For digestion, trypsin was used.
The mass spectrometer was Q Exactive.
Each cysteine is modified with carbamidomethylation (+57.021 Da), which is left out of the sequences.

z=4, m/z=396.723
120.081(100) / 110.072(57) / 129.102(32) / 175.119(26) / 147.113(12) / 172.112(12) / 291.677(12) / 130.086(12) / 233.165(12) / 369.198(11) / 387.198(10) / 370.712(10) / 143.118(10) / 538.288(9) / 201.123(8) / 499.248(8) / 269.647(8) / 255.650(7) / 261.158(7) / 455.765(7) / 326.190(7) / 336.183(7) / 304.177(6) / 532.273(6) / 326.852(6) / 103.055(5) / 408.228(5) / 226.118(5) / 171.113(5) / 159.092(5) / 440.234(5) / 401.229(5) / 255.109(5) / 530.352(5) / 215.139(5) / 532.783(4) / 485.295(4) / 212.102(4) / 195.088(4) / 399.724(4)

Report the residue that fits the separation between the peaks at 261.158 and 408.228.
The two peaks differ by 147.070; this matches phenylalanine (F), residue mass 147.068.

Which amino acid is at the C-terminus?
Lysine, written K.

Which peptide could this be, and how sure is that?
RFPHLFAHGLFNK, 0.90

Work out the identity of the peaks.
imm. H 110.07; imm. F 120.08; y1-H2O 129.10; y1-NH3 130.09; int(GL-CO) 143.12; y1 147.11; int(GL) 171.11; int(HG) 195.09; y2 261.16; b4++ 269.65; b2 304.18; b5++ 326.19; b8+++ 336.18; b6++ 399.72; b3 401.23; y3 408.23; b4 538.29